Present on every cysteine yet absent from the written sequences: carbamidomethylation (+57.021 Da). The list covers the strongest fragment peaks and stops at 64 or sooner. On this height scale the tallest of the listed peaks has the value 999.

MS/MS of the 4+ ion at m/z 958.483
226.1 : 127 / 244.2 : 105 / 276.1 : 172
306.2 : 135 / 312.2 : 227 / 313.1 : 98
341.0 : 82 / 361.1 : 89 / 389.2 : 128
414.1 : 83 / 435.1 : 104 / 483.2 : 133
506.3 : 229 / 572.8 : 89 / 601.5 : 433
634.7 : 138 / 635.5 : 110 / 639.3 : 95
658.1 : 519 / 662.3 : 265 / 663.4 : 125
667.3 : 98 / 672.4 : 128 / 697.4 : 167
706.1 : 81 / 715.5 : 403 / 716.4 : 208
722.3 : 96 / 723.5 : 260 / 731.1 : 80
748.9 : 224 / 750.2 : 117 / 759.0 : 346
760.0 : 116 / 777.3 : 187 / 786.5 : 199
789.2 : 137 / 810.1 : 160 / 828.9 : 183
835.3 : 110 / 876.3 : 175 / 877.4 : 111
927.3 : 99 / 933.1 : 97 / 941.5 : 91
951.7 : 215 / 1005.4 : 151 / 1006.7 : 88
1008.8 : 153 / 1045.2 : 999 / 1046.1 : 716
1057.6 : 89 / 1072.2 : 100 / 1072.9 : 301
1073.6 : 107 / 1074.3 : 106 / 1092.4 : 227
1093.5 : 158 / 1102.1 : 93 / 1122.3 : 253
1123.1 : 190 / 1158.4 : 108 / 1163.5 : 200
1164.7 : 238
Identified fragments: 306.2 y2 | 435.1 y3 | 506.3 y4 | 662.3 y6 | 777.3 y7 | 389.2 y7++ | 876.3 y8 | 1005.4 y9 | 1092.4 y10 | 1072.9 b19++ | 715.5 b19+++ | 1122.3 b20++ | 951.7 y28+++ or b17++ | 1163.5 y11 or y23++ | 663.4 y6 M+1 | 877.4 y8 M+1 | 1093.5 y10 M+1
Leading candidate: MDHEDTHLGKVEIAPEVIEVIAGIAASEVDGVAEMR
ID confidence: very strong
Not ruled out: nothing close
Mods: none
Chemical formula: C164H268N44O57S2
Explained intensity: 28%
Cleavages seen: 10 of 35
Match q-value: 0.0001
Source protein: Uncharacterized protein YqhY (yqhY, P54519)
Protein positions: 9-44
Organism: Bacillus subtilis
Measured neutral mass: 3829.903 Da

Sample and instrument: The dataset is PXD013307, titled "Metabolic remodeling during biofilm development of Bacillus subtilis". Taxon: Bacillus subtilis subsp. subtilis NCIB 3610 = ATCC 6051 = DSM 10. Sample details: strain: NCIB 3610; material: pellicle biofilm cells; time: 28 h. Digested with trypsin. Fragmentation mode: HCD. Fragment m/z values are accurate only to about 0.5.